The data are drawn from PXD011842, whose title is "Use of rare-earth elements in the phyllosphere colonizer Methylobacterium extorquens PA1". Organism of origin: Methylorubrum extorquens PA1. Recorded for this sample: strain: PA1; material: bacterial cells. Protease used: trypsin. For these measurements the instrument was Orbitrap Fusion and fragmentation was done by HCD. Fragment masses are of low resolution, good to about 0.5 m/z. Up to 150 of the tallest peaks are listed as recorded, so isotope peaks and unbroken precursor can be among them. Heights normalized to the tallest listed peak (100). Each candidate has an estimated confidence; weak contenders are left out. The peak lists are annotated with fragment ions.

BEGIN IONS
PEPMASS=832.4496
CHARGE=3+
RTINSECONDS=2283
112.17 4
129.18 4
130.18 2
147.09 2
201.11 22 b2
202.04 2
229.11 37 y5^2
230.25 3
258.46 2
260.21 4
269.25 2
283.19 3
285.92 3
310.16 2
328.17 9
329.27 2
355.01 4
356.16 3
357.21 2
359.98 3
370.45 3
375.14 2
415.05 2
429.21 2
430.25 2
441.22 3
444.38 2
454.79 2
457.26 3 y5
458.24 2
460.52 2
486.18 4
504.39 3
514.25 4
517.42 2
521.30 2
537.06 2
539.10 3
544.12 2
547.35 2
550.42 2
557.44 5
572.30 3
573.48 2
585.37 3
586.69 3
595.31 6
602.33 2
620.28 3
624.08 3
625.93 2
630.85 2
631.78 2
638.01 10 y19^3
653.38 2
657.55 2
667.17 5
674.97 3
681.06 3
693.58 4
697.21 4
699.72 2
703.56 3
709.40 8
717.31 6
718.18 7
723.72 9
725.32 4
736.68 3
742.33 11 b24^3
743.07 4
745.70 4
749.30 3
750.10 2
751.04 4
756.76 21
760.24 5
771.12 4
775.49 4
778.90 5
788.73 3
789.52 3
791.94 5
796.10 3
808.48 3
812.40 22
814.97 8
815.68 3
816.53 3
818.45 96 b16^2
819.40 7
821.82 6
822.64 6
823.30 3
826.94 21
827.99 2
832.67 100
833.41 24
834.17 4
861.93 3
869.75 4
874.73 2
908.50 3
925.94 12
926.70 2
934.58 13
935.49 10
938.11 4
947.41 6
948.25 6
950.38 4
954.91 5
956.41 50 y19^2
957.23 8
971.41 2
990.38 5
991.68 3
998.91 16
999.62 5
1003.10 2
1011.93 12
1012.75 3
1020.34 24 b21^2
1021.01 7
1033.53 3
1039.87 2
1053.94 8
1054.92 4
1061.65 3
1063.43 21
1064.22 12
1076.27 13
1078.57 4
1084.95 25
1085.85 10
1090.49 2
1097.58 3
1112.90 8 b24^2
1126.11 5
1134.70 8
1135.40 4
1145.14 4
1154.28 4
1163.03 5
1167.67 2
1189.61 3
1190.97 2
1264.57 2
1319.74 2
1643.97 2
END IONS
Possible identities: {"LSGVAGVTAPRLDLERSATGSGGAPR": "fairly high, 85%"}
Modifications: none; Molecular formula: C104H179N35O36; Monoisotopic mass: 2494.3252 Da; Precursor error: +0.7 ppm; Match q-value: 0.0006; Neutral mass: 2494.327 Da